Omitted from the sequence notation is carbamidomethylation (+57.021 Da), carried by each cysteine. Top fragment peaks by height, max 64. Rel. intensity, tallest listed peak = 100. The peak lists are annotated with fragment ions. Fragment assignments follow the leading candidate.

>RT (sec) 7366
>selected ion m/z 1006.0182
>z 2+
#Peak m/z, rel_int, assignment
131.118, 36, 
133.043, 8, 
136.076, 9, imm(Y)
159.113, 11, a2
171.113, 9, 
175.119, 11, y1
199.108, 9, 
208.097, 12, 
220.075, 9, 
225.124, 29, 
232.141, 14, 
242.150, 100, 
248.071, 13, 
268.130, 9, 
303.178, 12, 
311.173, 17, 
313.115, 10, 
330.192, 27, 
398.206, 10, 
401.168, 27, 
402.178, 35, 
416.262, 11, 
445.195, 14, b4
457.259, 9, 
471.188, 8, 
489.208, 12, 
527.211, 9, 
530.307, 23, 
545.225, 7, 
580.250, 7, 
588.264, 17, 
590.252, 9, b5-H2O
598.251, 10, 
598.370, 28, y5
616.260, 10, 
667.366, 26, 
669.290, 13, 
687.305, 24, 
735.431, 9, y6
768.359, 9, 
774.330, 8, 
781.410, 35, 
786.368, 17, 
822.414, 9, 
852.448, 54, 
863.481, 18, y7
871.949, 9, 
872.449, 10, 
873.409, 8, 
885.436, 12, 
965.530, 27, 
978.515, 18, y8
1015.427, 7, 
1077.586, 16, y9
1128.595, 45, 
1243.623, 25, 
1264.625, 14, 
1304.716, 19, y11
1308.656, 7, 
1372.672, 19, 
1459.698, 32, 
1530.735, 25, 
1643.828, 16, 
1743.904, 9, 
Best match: SVEEYVNLVDQHPNVLR
Confidence: 0.90
Error: +2.4 ppm
Share of listed intensity explained: 14%
Cleavages seen: 8 of 16
From protein: Probable transcriptional regulatory protein (Probably AsnC-family) (Rv3050c, I6XG13)
Protein's organism: Mycobacterium tuberculosis
Observed mass: 2010.022 Da
Order not shown by the fragments: S1-E4, Y5-V6, N7-L8, P13-L16
Likely interfering peptide: LQCSPTSDGSAAVVLASEDYLANHNLAGR (3+), giving y2 232.141, b2 242.150, y3 303.178, y4 416.262, y5 530.307, y6 667.366, y7 781.410, y8 852.448, y9 965.530, y10 1128.595, y11 1243.623, y12 1372.672, y13 1459.698, y14 1530.735, y15 1643.828

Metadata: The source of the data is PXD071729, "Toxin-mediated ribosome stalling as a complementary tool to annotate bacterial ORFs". In terms of species, the sample is from Mycobacterium tuberculosis H37Rv. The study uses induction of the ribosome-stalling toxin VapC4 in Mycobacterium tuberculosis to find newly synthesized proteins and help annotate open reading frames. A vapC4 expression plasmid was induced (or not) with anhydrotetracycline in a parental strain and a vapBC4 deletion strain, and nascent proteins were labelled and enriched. Digest: trypsin. Source instrument: Orbitrap Eclipse.